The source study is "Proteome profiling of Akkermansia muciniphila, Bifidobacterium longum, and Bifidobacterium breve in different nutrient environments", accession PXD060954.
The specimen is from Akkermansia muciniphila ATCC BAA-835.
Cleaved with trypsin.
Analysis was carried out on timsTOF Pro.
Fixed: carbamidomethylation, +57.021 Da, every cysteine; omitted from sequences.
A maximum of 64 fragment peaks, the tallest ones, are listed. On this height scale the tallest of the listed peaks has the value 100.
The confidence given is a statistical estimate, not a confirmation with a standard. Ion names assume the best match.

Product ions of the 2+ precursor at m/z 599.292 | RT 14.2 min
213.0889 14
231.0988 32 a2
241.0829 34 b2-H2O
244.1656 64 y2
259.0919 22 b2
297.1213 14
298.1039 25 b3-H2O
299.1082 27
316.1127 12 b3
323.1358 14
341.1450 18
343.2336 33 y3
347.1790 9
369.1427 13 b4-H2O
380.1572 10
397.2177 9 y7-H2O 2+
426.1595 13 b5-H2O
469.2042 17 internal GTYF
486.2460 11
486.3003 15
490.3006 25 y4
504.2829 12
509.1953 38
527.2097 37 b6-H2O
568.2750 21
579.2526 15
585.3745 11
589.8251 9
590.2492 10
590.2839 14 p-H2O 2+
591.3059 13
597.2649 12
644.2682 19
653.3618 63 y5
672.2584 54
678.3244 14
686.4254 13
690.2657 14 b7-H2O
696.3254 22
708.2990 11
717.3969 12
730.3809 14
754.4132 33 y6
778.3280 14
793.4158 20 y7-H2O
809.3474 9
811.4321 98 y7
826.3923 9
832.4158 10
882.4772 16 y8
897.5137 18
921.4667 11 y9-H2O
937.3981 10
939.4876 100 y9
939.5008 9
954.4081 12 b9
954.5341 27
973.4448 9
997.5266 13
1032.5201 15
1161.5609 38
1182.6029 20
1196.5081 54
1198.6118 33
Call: EEGAGTYFVPK, confident, 99%
Mods: none | Elemental formula: C55H80N12O18 | Matched intensity: 50% | Cleavages seen: 8 of 10 | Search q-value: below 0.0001 | Protein match: Glutamate 5-kinase (proB, B2UNZ7) | Neutral mass: 1196.569 Da